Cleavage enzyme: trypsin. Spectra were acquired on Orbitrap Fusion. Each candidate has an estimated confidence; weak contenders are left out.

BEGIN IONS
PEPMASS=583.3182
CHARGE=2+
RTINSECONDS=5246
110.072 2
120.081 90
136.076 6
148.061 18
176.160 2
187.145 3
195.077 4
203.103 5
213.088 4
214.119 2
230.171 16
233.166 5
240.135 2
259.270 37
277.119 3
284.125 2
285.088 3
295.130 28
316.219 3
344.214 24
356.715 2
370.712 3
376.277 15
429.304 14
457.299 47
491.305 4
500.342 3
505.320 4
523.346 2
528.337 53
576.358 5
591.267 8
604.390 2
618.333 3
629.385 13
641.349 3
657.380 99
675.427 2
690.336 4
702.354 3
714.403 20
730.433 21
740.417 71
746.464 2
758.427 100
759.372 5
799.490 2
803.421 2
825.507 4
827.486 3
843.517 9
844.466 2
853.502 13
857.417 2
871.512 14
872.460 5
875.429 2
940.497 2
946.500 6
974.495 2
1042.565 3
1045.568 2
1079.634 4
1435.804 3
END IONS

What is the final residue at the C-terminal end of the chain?
Glutamate, written E.

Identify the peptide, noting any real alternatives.
1. (+229.16)-NIAETLFE	very strong, 99%

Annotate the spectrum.
148.061 → y1
295.130 → y2
344.214 → b1
457.299 → b2
528.337 → b3
657.380 → b4
758.427 → b5
871.512 → b6
277.119 → y2-18
740.417 → b5-18
853.502 → b6-18
316.219 → a1
429.304 → a2
500.342 → a3
629.385 → a4
730.433 → a5
843.517 → a6
120.081 → F immonium
230.171 → tag ion

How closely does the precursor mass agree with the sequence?
m/z (calc) = 583.3187; error = -0.9 ppm.

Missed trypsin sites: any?
Count: 0.